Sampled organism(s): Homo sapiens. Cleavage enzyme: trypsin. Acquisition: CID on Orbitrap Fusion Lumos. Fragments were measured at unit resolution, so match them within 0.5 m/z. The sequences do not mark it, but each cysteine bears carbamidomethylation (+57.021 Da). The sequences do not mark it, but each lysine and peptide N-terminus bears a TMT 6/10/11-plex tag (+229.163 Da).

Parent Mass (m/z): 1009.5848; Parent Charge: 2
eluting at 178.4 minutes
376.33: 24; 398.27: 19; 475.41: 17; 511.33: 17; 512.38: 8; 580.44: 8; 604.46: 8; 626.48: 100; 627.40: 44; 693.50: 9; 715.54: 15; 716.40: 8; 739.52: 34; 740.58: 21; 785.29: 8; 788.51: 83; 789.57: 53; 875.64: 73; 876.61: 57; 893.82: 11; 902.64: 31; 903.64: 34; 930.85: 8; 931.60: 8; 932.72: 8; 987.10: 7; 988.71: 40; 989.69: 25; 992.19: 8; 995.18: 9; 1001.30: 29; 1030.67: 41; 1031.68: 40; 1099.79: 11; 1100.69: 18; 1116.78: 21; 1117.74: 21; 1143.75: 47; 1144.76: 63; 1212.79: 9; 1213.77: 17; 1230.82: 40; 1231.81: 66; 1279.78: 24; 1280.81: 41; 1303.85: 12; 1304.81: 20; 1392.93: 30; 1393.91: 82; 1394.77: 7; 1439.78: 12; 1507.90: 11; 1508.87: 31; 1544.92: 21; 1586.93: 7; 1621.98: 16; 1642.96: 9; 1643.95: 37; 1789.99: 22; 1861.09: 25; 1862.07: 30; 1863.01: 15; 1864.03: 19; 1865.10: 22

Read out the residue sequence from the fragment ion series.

The precursor, m/z 1009.5848 with charge state 2+, has neutral mass 2017.155 Da.

y series, read from the C-terminus, beginning at water plus a proton (19.018):
y1 376.33: +357.31 = K(+229.16)
y2 475.41: +99.08 = V
y3 604.46: +129.05 = E
y5 788.51: +184.05 = possibly A + L/I, or P + S (order not shown)
y6 875.64: +87.13 = S
y7 988.71: +113.07 = L/I
y8 1116.78: +128.07 = Q
y9 1279.78: +163.00 = Y
y10 1392.93: +113.15 = L/I
y11 1507.90: +114.97 = D
Whole peptide (MH+) minus the last y ion: 510.26 = unidentified residues

b-ion series, N-terminus onward, starting at 1.007 (a proton):
b2 398.27: +397.26 = possibly A + P, after taking off the terminal +229.16 (order not shown)
b3 511.33: +113.06 = L/I
b4 626.48: +115.15 = D
b5 739.52: +113.04 = L/I
b6 902.64: +163.12 = Y
b7 1030.67: +128.03 = Q
b8 1143.75: +113.08 = L/I
b9 1230.82: +87.07 = S
b? 1642.96: +412.14 = unidentified residues
Final b -> MH+ less water: 357.19 = K(+229.16)

So far the sequence reads <gap 397.26>LDLYQLS<gap 184.05>EVK, with masses in place of the unread parts. Read L as L or I.

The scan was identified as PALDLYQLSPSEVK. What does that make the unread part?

Gap 397.26 -> [+229.1629]-PA (397.253)
Gap 184.05 -> PS (184.085)
Peptide mass: 2017.150 Da (calculated).

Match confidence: almost certain
Peak identities:
- 376.33: y1
- 475.41: y2
- 604.46: y3
- 788.51: y5
- 875.64: y6
- 988.71: y7
- 1116.78: y8
- 1279.78: y9
- 1392.93: y10
- 1507.90: y11
- 398.27: b2
- 511.33: b3
- 626.48: b4
- 739.52: b5
- 902.64: b6
- 1030.67: b7
- 1143.75: b8
- 1230.82: b9
- 1642.96: b13
- 1099.79: y8-NH3
- 1212.79: b9-H2O
- 1213.77: b9-NH3
- 627.40: b4 M+1
- 740.58: b5 M+1
- 789.57: y5 M+1
- 989.69: y7 M+1